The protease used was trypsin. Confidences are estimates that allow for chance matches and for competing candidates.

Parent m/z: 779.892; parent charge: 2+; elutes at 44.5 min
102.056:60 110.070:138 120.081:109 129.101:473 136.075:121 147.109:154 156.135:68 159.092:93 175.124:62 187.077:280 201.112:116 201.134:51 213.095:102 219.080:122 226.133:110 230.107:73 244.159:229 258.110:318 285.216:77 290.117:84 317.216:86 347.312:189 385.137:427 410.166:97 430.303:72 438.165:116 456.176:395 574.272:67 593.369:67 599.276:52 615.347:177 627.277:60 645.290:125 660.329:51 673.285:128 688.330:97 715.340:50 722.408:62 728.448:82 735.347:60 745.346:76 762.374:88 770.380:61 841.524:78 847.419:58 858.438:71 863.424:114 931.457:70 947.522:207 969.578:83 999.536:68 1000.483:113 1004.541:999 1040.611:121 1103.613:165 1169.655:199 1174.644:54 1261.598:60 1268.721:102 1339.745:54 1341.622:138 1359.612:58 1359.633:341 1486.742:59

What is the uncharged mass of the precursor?
Neutral mass = 2 × (m/z − 1.00728) = 1557.769 Da.

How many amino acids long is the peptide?
15 residues in total.

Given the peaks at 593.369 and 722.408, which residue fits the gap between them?
The separation is 129.039, consistent with glutamate (E) at residue mass 129.043.

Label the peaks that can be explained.
y3 = 317.216 | y4 = 430.303 | y5 = 593.369 | y6 = 722.408 | y8 = 947.522 | y9 = 1004.541 | y10 = 1103.613 | y11 = 1174.644 | b4 = 385.137 | b5 = 456.176 | y1-H2O = 129.101 | b5-H2O = 438.165 | internal-GEA = 258.110 | internal-PQEYIG = 688.330 | immonium E = 102.056 | immonium Y = 136.075

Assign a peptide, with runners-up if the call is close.
(pyro)-QSGEAVGPQEYIGIK [0.99]
Probable co-eluting peptide: M(ox)AAVEAQLLPETLR, charge 2, m/z 779.42; its peaks: b2 = 219.080 | b3 = 290.117 | y5 = 615.347 | y8 = 969.578 | y9 = 1040.611 | y10 = 1169.655 | y11 = 1268.721